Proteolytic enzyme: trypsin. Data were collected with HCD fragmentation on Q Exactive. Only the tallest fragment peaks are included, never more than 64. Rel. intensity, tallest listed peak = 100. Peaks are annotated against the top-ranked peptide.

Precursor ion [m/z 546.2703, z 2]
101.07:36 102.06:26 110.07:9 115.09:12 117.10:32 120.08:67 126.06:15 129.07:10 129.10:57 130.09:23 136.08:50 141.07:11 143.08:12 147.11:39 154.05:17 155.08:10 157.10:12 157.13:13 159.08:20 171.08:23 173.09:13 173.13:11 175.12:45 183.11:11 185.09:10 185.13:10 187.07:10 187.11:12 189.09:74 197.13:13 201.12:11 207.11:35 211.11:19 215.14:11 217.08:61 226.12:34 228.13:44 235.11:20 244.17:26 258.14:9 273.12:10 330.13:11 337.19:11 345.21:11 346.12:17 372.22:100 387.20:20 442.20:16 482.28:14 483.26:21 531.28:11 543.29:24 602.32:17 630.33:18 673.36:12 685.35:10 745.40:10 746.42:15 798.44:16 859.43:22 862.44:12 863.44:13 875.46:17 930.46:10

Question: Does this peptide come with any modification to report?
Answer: No, none to report.

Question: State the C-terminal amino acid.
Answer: Lysine, i.e. K.

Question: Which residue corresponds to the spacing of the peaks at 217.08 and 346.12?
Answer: The distance between the peaks is 129.04, which fits the residue mass of glutamate (E), 129.04.

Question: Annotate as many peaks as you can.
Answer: [(147.11, "y_1"), (372.22, "y_3"), (746.42, "y_6"), (875.46, "y_7"), (217.08, "b_2"), (346.12, "b_3"), (129.10, "y_1-H2O"), (130.09, "y_1-NH3"), (258.14, "y_2-NH3"), (482.28, "y_4-H2O"), (483.26, "y_4-NH3"), (189.09, "a_2"), (101.07, "Q immonium"), (102.06, "E immonium"), (120.08, "F immonium")]

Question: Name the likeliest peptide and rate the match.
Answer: SEEFVQPQK
ID confidence: 0.98

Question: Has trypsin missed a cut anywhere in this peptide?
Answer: No missed sites.